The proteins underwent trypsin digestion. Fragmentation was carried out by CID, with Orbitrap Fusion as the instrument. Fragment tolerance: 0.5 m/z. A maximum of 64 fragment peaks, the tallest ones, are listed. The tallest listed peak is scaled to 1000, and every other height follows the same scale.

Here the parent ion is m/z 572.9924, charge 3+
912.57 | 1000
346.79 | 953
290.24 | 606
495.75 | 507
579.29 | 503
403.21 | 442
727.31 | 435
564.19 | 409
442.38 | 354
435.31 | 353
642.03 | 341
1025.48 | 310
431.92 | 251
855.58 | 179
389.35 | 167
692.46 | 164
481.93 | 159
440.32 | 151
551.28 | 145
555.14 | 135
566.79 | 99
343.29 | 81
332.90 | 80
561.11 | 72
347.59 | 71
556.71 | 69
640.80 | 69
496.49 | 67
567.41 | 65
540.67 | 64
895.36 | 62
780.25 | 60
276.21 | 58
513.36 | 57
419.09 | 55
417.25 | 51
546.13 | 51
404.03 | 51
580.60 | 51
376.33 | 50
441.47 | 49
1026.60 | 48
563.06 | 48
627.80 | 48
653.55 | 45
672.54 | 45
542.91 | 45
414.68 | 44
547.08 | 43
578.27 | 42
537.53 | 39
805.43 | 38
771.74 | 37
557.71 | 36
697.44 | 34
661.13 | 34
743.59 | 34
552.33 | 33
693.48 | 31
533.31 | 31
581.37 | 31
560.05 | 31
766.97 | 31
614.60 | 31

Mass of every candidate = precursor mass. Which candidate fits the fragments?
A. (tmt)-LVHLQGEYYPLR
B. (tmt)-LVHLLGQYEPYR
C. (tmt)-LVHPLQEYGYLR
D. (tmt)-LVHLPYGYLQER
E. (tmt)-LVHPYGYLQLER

Best fit: B

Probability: 0.99
Fragment annotation:
435.31: y(3)
564.19: y(4)
727.31: y(5)
855.58: y(6)
912.57: y(7)
1025.48: y(8)
513.36: y(8)²⁺
343.29: b(1)
442.38: b(2)
579.29: b(3)
290.24: b(3)²⁺
692.46: b(4)
346.79: b(4)²⁺
403.21: b(5)²⁺
431.92: b(6)²⁺
495.75: b(7)²⁺
642.03: b(9)²⁺
417.25: y(3)-H2O
551.28: a(3)
693.48: b(4)+i
1026.60: y(8)+i